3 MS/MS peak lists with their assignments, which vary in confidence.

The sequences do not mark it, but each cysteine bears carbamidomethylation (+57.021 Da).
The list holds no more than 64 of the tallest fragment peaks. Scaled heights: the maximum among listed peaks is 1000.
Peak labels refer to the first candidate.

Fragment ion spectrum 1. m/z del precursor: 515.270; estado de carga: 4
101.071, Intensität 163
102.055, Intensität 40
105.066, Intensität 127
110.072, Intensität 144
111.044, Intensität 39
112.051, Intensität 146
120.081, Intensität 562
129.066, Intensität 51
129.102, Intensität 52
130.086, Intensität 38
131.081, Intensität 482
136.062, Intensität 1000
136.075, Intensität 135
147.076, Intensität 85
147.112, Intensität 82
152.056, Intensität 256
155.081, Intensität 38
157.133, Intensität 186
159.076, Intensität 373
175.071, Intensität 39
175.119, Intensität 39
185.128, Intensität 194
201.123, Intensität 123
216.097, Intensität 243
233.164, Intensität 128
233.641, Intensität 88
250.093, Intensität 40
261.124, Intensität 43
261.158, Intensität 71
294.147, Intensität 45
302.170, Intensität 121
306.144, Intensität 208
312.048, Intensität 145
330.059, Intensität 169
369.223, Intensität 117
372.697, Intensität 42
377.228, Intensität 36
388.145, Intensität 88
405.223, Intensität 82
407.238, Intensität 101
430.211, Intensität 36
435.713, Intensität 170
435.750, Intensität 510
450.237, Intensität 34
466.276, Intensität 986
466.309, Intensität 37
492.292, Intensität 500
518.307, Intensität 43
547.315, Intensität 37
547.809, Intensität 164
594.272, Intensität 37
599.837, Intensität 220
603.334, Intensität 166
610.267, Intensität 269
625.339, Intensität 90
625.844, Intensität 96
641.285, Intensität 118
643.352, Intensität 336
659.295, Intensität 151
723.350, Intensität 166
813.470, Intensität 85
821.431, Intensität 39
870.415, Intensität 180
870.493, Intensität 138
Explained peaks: y(1) +R at 175.119, y(3) +PP at 369.223, y(4) +P at 466.276, y(4)^2 at 233.641, y(5) +H at 603.334, y(5)^2 at 302.170, y(7) +PI at 813.470, y(7)^2 at 407.238, y(8) +G at 870.493, y(8)^2 at 435.750, y(9)^2 +L at 492.292, y(11)^2 +SQ at 599.837, y(12)^2 +S at 643.352, b(2) +LA at 185.128, b(7) at 659.295, y(10)-17^2 at 547.809, b(7)-18 at 641.285, a(2) at 157.133, internal AS-28 at 131.081, internal SS-28 at 147.076, internal GP at 155.081, internal AS at 159.076, internal SS at 175.071, internal SI at 201.123, internal SQ at 216.097, internal SQGD at 388.145, internal GPIH at 405.223, Imm-Q at 101.071, Imm-H at 110.072
Peptide candidates:
* LASQGDSISSQLGPIHPPPR with an M+1 precursor	0.60
* LASQ(+0.98)GDSISSQLGPIHPPPR	0.25
* none of these	0.15
The extra dalton could be deamidation or an isotope peak.

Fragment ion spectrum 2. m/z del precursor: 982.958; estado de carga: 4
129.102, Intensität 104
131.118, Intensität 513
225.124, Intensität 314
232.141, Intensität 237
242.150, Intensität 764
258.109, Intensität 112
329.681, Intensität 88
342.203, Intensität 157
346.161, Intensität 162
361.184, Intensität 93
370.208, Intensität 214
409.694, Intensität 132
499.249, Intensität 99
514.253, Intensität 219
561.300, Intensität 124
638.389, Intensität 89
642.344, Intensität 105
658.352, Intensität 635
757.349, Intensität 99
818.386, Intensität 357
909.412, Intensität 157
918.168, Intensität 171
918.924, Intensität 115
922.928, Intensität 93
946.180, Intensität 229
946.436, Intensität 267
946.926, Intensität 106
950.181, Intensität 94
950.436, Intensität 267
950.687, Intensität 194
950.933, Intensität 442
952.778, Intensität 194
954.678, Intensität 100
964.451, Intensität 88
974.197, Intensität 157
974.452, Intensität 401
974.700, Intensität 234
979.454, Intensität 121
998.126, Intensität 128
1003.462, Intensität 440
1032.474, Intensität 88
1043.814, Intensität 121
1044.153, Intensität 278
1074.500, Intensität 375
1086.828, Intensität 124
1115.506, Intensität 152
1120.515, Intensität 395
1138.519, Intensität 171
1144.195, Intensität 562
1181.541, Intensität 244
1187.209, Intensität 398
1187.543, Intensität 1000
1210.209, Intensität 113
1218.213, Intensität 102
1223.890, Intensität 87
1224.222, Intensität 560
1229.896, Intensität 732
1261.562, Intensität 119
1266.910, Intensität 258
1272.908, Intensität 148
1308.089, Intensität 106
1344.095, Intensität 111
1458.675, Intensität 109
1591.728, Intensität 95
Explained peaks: y(2) +GR at 232.141, y(3) +E at 361.184, y(5) +SL at 561.300, y(6) +P at 658.352, y(6)^2 at 329.681, y(7) +C at 818.386, y(7)^2 at 409.694, y(8) +Q at 946.436, y(9) +G at 1003.462, y(10) +A at 1074.500, y(14) at 1458.675, y(26)^3 at 974.452, y(27)^3 +A at 998.126, y(28)^3 +H at 1043.814, y(29)^3 +E at 1086.828, y(30)^3 +T at 1120.515, y(31)^3 +A at 1144.195, y(32)^3 +E at 1187.209, y(33)^3 +Q at 1229.896, b(2) +LQ at 242.150, b(3) +Q at 370.208, b(4) +E at 499.249, b(2)-17 at 225.124, internal QE at 258.109, y(28)^3 isotope at 1044.153, y(32)^3 isotope at 1187.543
Peptide candidates:
* LQQEATEHATESEERFRGLEEGQAQAGQCPSLEGR	0.99
Formula: C160H254N52O62S
Bond coverage: 17 of 34

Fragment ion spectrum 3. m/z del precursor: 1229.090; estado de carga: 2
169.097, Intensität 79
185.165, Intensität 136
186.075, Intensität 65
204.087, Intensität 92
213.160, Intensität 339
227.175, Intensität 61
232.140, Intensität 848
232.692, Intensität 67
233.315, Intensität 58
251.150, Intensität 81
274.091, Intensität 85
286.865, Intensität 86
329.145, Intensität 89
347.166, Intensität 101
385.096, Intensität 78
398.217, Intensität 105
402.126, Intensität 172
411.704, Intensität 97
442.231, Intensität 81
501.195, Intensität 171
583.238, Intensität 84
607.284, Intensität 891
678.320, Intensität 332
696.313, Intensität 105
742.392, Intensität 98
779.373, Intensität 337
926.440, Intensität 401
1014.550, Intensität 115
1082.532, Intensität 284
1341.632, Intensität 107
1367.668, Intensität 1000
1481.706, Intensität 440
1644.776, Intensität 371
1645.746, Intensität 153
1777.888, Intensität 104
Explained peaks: y(2) +GR at 232.140, y(3) +D at 347.166, y(5) +PY at 607.284, y(6) +A at 678.320, y(7) +T at 779.373, y(8) +F at 926.440, y(10) +GV at 1082.532, y(13) +PST at 1367.668, y(14) +N at 1481.706, y(15) +Y at 1644.776, b(2) +VL at 213.160, b(7)-17 at 696.313, a(2) at 185.165, internal AP at 169.097, internal VND at 329.145, internal NDGD at 402.126, internal LVND at 442.231
Peptide candidates:
* VLVNDGDVYNPSTGVFTAPYDGR with an M+1 precursor	0.85
* VLVN(+0.98)DGDVYNPSTGVFTAPYDGR	0.05
The extra dalton could be deamidation or an isotope peak.
Formula: C109H162N28O37
Bond coverage: 11 of 22

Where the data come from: The sample under study is from Homo sapiens. Digested with trypsin. Acquired with HCD fragmentation.